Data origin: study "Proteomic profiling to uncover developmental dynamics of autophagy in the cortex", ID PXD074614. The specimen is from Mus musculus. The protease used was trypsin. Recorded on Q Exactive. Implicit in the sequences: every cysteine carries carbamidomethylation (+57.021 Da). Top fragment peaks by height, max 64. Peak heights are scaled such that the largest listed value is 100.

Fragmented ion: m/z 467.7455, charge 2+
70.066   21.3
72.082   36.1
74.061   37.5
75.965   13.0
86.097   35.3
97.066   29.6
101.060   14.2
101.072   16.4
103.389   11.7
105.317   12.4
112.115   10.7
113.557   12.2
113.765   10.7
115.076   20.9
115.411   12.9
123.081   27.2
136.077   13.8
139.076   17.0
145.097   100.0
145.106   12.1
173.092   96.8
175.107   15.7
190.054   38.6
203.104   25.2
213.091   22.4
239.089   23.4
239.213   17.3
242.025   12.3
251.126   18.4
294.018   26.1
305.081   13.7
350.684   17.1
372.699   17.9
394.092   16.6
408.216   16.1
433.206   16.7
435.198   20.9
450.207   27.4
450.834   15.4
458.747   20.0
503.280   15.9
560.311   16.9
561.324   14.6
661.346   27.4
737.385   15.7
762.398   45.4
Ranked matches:
* TATTGPGTTK | strong, 90%
Mods: none
Chemical formula: C38H67N11O16
Precursor mass error: -0.3 ppm
Intensity explained: 38%
Bond coverage: 4 of 9
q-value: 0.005
Protein match: Microtubule-associated protein 1B (Map1b, B2RQQ5)
Residues: 2330-2339
Measured neutral mass: 933.476 Da
Order not fixed by the main ion series: T1-A2, P6-K10
Identified fragments: 70.07 (immonium P), 74.06 (a1+), 145.10 (a2+), 173.09 (b2+), 372.70 (y8-H2O++), 408.22 (y9-H2O++), 458.75 (prec-H2O++), 503.28 (y5+), 560.31 (y6+), 661.35 (y7+), 762.40 (y8+)